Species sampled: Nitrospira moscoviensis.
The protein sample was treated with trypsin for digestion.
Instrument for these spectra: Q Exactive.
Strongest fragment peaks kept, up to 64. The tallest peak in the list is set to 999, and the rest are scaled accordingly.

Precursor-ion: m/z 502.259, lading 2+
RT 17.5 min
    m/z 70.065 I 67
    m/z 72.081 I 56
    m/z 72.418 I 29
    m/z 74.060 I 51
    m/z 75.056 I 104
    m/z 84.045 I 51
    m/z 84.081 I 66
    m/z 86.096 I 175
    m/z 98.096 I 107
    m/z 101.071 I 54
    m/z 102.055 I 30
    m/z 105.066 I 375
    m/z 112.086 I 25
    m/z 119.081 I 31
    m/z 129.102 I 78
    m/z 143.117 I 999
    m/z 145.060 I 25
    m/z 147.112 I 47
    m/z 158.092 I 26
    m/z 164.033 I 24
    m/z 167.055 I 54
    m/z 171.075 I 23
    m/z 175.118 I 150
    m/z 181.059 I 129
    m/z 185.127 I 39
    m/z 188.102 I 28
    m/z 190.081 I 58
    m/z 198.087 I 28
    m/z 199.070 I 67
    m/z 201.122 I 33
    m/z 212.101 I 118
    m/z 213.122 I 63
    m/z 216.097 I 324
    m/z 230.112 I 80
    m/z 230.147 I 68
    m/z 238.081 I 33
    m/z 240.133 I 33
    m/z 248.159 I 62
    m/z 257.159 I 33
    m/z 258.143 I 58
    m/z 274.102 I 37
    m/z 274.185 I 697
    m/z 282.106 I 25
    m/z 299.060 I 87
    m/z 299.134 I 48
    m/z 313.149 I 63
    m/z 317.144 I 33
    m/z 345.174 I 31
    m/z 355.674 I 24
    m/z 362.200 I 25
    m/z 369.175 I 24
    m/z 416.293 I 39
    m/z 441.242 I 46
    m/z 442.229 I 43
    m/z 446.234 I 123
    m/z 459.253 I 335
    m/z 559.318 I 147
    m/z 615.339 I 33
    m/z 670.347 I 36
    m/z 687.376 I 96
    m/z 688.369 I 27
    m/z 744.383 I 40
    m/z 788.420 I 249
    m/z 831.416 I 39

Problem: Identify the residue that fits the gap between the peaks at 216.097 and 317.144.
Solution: The match is threonine (T): gap 101.047, residue mass 101.048.

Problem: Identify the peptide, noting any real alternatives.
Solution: SQTQLGDVR
Match confidence: 99%
Other contenders: n/a

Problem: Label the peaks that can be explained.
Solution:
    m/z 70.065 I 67 [?]
    m/z 72.081 I 56 [imm V]
    m/z 72.418 I 29 [?]
    m/z 74.060 I 51 [imm T]
    m/z 75.056 I 104 [?]
    m/z 84.045 I 51 [imm Q-NH3]
    m/z 84.081 I 66 [?]
    m/z 86.096 I 175 [imm L/I]
    m/z 98.096 I 107 [?]
    m/z 101.071 I 54 [imm Q]
    m/z 102.055 I 30 [?]
    m/z 105.066 I 375 [?]
    m/z 112.086 I 25 [imm R-NH3]
    m/z 119.081 I 31 [?]
    m/z 129.102 I 78 [?]
    m/z 143.117 I 999 [?]
    m/z 145.060 I 25 [?]
    m/z 147.112 I 47 [?]
    m/z 158.092 I 26 [y1-NH3]
    m/z 164.033 I 24 [?]
    m/z 167.055 I 54 [?]
    m/z 171.075 I 23 [?]
    m/z 175.118 I 150 [y1]
    m/z 181.059 I 129 [?]
    m/z 185.127 I 39 [?]
    m/z 188.102 I 28 [a2]
    m/z 190.081 I 58 [?]
    m/z 198.087 I 28 [b2-H2O]
    m/z 199.070 I 67 [b2-NH3]
    m/z 201.122 I 33 [?]
    m/z 212.101 I 118 [?]
    m/z 213.122 I 63 [?]
    m/z 216.097 I 324 [b2]
    m/z 230.112 I 80 [?]
    m/z 230.147 I 68 [?]
    m/z 238.081 I 33 [?]
    m/z 240.133 I 33 [?]
    m/z 248.159 I 62 [?]
    m/z 257.159 I 33 [y2-NH3]
    m/z 258.143 I 58 [?]
    m/z 274.102 I 37 [?]
    m/z 274.185 I 697 [y2]
    m/z 282.106 I 25 [?]
    m/z 299.060 I 87 [?]
    m/z 299.134 I 48 [b3-H2O]
    m/z 313.149 I 63 [?]
    m/z 317.144 I 33 [b3]
    m/z 345.174 I 31 [?]
    m/z 355.674 I 24 [?]
    m/z 362.200 I 25 [?]
    m/z 369.175 I 24 [?]
    m/z 416.293 I 39 [?]
    m/z 441.242 I 46 [?]
    m/z 442.229 I 43 [?]
    m/z 446.234 I 123 [y4]
    m/z 459.253 I 335 [?]
    m/z 559.318 I 147 [y5]
    m/z 615.339 I 33 [?]
    m/z 670.347 I 36 [y6-NH3]
    m/z 687.376 I 96 [y6]
    m/z 688.369 I 27 [?]
    m/z 744.383 I 40 [?]
    m/z 788.420 I 249 [y7]
    m/z 831.416 I 39 [?]

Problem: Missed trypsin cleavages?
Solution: None.

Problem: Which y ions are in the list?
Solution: y1, y2, y4, y5, y6 and y7.

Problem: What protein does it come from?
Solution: Nucleotidyltransferase family protein (NITMOv2_3330, A0A0K2GFJ0), residues 141 to 149.